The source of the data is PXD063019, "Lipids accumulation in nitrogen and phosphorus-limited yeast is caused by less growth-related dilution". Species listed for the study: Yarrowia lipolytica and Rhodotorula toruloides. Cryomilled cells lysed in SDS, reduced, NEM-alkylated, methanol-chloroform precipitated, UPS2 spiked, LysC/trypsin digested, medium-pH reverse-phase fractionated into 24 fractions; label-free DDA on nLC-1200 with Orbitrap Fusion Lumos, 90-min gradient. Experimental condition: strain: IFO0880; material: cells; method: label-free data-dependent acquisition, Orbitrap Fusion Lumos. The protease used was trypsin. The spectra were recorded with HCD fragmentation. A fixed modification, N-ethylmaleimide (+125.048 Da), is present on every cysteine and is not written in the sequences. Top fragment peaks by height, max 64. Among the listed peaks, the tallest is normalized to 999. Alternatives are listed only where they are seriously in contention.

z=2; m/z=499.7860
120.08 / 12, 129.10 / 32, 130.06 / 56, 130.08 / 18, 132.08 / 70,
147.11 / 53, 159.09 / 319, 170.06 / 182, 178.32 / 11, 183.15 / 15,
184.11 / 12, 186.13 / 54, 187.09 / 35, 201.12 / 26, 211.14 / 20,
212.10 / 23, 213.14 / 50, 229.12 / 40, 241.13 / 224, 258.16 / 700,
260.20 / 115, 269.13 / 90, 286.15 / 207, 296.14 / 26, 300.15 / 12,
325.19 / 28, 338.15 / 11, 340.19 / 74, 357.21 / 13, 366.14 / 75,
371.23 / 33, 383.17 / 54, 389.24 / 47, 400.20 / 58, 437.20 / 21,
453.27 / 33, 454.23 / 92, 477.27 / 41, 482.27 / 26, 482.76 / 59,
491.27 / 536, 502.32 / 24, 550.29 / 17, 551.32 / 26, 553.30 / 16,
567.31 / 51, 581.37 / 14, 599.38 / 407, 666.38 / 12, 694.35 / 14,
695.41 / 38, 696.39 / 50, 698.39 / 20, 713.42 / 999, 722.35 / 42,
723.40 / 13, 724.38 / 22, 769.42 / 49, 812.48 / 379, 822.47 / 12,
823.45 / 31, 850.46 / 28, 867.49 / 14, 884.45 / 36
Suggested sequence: WVNPLELK
Assignment confidence: very strong, 99%
Modified residues: none
Calculated mass: 997.5597 Da
Mass error: -2.2 ppm
Cleavages seen: 7 of 7
Precursor neutral mass: 997.557 Da
Order not fixed by the main ion series: none
Marked peaks:
y1: 147.11
y2: 260.20
y3: 389.24
y4: 502.32
y5: 599.38
y6: 713.42
y6^2: 357.21
y7: 812.48
b2: 286.15
b3: 400.20
y1-18: 129.10
y1-17: 130.08
y3-18: 371.23
y5-18: 581.37
y6-18: 695.41
y6-17: 696.39
b3-17: 383.17
b6-17: 722.35
a2: 258.16
precursor-17^2: 491.27
internal PL-28: 183.15
internal PL: 211.14
internal NP: 212.10
internal NPL: 325.19
internal PLE: 340.19
internal PLEL: 453.27
internal NPLE: 454.23
Imm-W: 159.09